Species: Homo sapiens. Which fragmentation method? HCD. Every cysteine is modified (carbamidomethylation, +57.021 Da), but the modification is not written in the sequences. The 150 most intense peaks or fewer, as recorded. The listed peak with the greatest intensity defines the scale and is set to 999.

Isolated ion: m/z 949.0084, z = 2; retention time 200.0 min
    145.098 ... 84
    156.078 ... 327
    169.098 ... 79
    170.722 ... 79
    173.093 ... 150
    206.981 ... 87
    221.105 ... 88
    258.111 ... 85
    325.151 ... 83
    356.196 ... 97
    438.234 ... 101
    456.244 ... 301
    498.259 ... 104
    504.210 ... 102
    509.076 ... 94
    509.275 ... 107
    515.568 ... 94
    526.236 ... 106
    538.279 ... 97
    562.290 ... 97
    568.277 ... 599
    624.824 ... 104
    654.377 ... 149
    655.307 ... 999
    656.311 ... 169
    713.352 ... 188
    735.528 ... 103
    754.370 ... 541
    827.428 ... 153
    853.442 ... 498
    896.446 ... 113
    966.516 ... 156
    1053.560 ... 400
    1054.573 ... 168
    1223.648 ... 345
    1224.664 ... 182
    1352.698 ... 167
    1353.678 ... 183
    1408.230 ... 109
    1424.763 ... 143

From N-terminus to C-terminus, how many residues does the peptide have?
Residue count: 19.

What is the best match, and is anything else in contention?
TATSLAEGLSLVVSPDSIH, 99%

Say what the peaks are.
y6 at 655.307 | y5 at 568.277 | y7 at 754.370 | y8 at 853.442 | y10 at 1053.560 | y12 at 1223.648 | y1 at 156.078 | b5-H2O at 456.244 | b8-H2O at 713.352 | y6 13C at 656.311 | y13 at 1352.698 | y9 at 966.516 | b2 at 173.093 | y3 at 356.196 | internal AEG at 258.111 | a2 at 145.098

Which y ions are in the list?
y1, y3, y5, y6, y7, y8, y9, y10, y12 and y13.